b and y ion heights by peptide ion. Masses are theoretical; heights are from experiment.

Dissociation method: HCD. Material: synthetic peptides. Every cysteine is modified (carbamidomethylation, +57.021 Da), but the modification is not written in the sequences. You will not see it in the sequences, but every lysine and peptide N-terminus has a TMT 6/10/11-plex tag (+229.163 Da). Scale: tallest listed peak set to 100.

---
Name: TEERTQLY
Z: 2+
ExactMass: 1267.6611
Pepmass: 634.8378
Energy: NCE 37
MZ: [182.081,295.165,331.218,373.206,423.730,460.260,487.759,544.301,589.303,680.373,809.415,846.452,938.458,974.510]
intensity: [57,29,43,57,14,100,100,57,100,57,100,29,43,14]
label: ["y1","y2","b1","b4++","b5++","b2","b6++","b7++","b3","y5","y6","b5","y7","b6"]

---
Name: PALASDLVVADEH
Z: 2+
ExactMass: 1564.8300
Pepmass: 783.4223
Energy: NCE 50
MZ: [156.077,285.119,327.223,398.260,400.146,471.183,511.344,582.381,669.413,784.440,897.524,996.593]
intensity: [100,4,4,64,3,2,45,21,9,82,8,1]
label: ["y1","y2","b1","b2","y3","y4","b3","b4","b5","b6","b7","b8"]

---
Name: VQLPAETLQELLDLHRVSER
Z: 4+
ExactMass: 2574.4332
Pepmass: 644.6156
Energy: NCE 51
MZ: [175.119,304.162,329.239,391.194,392.215,448.757,457.297,490.262,506.270,562.812,570.381,619.354,667.434,683.875,738.471,867.514,968.561]
intensity: [23,2,43,5,3,14,100,10,3,2,55,3,3,2,11,6,2]
label: ["y1","y2","b1","y3","y6++","y7++","b2","y4","y8++","y9++","b3","y10++","b4","y11++","b5","b6","b7"]

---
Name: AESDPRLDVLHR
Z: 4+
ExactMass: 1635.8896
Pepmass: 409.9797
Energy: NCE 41
MZ: [156.593,175.119,213.135,301.207,312.178,425.262,430.250,454.775,503.301,517.282,524.330,632.309,639.357,752.441]
intensity: [21,92,6,28,98,47,32,2,6,19,9,100,4,2]
label: ["y2++","y1","y3++","b1","y2","y3","b2","y7++","y8++","b3","y4","b4","y5","y6"]

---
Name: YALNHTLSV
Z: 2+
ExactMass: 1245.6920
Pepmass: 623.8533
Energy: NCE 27
MZ: [205.118,318.202,393.234,414.732,419.250,464.271,465.256,521.798,556.309,565.314,577.355,691.398,828.457,929.504]
intensity: [5,2,1,28,2,1,100,49,38,47,3,13,7,2]
label: ["y2","y3","b1","b5++","y4","b2","b6++","b7++","y5","b8++","b3","b4","b5","b6"]

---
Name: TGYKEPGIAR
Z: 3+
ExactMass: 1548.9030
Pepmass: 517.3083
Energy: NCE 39
MZ: [175.119,246.156,257.161,331.218,359.240,388.239,416.262,454.784,500.311,513.314,519.305,551.303,567.832,581.843,596.342,610.353,642.357,652.884,688.403,1219.700]
intensity: [100,7,2,13,1,6,2,23,5,79,96,5,4,4,67,18,4,30,25,1]
label: ["y1","y2","y5++","b1","y3","b2","y4","b4++","y7++","y5","b5++","b3","b6++","y8++","b7++","y9++","y6","b8++","b9++","y9"]

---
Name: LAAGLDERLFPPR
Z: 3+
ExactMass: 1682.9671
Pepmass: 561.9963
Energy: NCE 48
MZ: [175.119,185.116,272.172,343.254,369.224,393.243,414.291,457.764,485.328,516.293,528.306,542.350,584.848,629.377,635.849,655.434,658.382,671.367,770.461,899.504]
intensity: [100,1,29,69,91,30,66,57,46,44,55,76,6,39,2,14,5,4,41,8]
label: ["y1","y3++","y2","b1","y3","y6++","b2","y7++","b3","y4","b8++","b4","b9++","y5","y11++","b5","b10++","y12++","b6","b7"]

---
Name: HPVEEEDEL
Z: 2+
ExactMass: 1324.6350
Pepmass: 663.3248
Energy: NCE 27
MZ: [132.102,261.145,346.700,367.229,376.171,411.221,475.743,533.256,563.350,597.777,692.393,821.435,950.478,959.420,1065.505,1194.548]
intensity: [4,3,4,23,5,16,19,75,16,100,15,13,12,4,13,5]
label: ["y1","y2","b4++","b1","y3","b5++","b6++","b7++","b3","b8++","b4","b5","b6","y8","b7","b8"]

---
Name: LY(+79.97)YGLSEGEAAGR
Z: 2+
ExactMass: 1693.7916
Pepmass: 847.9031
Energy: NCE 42
MZ: [175.119,232.140,303.178,343.254,374.215,503.257,560.279,586.284,689.321,749.347,776.353,806.369,889.437,919.453,946.459,1006.485,1109.522,1135.527,1192.549,1321.591,1520.687]
intensity: [80,28,27,100,87,9,68,44,12,19,19,41,8,24,19,4,15,3,3,4,3]
label: ["y1","y2","y3","b1","y4","y5","y6","b2","y7","b3","y8","b4","y9","b5","y10","b6","y11","b7","b8","b9","b12"]

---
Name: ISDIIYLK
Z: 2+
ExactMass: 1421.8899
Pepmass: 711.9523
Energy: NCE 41
MZ: [343.254,376.276,430.286,489.360,545.313,652.423,658.397,765.507,771.481,878.591,934.545,993.618,1047.629,1080.650]
intensity: [31,44,7,24,100,27,41,14,29,10,14,3,4,8]
label: ["b1","y1","b2","y2","b3","y3","b4","y4","b5","y5","b6","y6","b7","y7"]

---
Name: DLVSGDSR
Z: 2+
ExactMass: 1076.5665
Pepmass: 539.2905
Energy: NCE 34
MZ: [175.119,262.151,345.197,458.281,521.231,557.350,620.300,644.382,701.403,733.384,816.430,903.462]
intensity: [4,100,8,6,1,8,1,2,1,3,35,1]
label: ["y1","y2","b1","b2","y5","b3","y6","b4","b5","y7","b6","b7"]

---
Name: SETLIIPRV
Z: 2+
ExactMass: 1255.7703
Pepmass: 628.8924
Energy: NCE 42
MZ: [274.187,317.202,371.240,446.245,484.324,547.292,570.353,597.408,660.377,710.492,773.461,811.540,886.545,940.583]
intensity: [3,15,26,20,7,45,11,6,100,4,64,11,16,5]
label: ["y2","b1","y3","b2","y4","b3","b8++","y5","b4","y6","b5","y7","b6","y8"]

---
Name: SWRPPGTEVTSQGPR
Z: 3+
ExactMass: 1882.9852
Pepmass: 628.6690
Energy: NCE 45
MZ: [175.119,272.172,317.202,329.193,330.195,457.252,503.282,506.282,544.284,570.804,613.312,620.338,645.331,659.383,670.862,714.378,744.400,855.444,873.442,974.490,1031.512,1128.564,1140.600,1225.617]
intensity: [100,17,37,19,8,5,35,4,13,42,17,17,34,12,10,6,37,12,17,9,25,34,9,37]
label: ["y1","y2","b1","y3","b3++","y4","b2","b7++","y5","b8++","y12++","b9++","y6","b3","b10++","b11++","y7","b14++","y8","y9","y10","y11","b8","y12"]

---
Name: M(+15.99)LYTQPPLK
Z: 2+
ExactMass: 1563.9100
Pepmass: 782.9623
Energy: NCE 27
MZ: [342.236,376.276,377.206,489.360,490.290,586.413,653.353,683.465,754.401,811.524,882.459,912.572,1075.635,1188.719]
intensity: [1,13,14,1,9,9,14,100,11,9,44,13,8,8]
label: ["y4++","y1","b1","y2","b2","y3","b3","y4","b4","y5","b5","y6","y7","y8"]